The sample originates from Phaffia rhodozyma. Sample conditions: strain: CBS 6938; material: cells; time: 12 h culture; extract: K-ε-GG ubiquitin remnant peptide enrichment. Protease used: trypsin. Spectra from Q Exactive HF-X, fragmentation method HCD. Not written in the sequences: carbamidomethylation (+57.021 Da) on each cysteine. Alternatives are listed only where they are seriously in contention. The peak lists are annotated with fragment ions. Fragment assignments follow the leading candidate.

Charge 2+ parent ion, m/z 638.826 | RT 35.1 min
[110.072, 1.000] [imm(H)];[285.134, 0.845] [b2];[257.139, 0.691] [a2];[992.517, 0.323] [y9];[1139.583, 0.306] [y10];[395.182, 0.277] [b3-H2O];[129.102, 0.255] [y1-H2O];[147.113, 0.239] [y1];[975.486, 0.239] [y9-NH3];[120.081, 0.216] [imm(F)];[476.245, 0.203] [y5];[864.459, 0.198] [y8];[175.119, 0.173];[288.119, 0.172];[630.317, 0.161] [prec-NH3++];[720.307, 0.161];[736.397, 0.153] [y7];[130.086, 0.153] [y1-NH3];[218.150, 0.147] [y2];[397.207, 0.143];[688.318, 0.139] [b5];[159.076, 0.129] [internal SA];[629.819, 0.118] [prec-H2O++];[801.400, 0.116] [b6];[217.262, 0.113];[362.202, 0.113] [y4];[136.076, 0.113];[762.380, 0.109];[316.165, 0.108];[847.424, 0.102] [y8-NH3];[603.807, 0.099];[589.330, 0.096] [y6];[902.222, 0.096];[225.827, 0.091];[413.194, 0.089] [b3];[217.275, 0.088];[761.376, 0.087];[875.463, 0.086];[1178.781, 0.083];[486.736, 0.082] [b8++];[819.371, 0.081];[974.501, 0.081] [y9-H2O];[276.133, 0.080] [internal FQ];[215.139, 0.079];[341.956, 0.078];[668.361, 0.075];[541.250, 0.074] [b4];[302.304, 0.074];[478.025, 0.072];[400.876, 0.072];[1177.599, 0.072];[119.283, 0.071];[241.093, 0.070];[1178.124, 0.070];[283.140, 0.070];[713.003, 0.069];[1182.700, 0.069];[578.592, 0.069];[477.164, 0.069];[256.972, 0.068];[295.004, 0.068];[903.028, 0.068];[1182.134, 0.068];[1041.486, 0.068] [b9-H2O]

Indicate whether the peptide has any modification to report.
No modification to report.

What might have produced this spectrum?
#1 HFQQFINGSAK, 99%

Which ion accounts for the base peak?
Assignment for m/z 110.072: imm(H), i.e. the immonium ion of histidine.

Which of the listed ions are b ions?
b2, b3, b4, b5, b6 and b8.